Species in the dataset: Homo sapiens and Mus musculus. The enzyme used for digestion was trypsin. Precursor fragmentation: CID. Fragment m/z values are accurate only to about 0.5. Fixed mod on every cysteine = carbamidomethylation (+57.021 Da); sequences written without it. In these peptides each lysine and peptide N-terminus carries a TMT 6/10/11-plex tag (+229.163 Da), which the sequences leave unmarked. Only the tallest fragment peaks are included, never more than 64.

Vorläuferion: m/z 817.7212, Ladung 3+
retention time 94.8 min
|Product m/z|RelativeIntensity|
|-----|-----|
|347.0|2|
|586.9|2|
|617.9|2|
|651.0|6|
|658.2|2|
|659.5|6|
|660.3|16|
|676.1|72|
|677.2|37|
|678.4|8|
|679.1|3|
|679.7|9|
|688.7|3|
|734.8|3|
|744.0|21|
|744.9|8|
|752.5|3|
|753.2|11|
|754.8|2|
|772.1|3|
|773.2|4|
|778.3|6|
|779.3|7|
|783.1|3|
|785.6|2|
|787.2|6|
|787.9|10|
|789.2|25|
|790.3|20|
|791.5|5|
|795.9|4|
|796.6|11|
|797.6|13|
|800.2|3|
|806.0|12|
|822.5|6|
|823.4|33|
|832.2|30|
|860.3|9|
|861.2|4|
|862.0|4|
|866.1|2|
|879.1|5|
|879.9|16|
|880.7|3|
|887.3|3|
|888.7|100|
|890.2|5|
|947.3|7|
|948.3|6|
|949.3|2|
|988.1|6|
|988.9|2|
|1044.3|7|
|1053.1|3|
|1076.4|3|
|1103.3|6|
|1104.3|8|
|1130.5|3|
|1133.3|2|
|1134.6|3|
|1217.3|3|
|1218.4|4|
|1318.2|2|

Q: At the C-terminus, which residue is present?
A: Arginine [R].

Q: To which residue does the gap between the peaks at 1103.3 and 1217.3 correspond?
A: Gap 114.0: asparagine (N), residue mass 114.0.

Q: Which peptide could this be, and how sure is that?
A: LQDDADTDNTGESALPTMTAR
Est. probability: 99%

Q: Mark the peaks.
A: 347.0 is y3, 676.1 is y6, 789.2 is y7, 860.3 is y8, 947.3 is y9, 1076.4 is y10, 1133.3 is y11, 887.3 is b6, 1103.3 is b8, 1217.3 is b9, 753.2 is b12++, 796.6 is b13++, 832.2 is b14++, 888.7 is b15++, 658.2 is y6-H2O, 787.2 is b13-H2O++, 679.7 is b11-H2O++ or b11-NH3++, 677.2 is y6 iso1, 861.2 is y8 iso1

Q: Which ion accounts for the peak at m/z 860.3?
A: The signal at m/z 860.3 corresponds to y8, namely the last 8 residues (ALPTMTAR), charge 1+.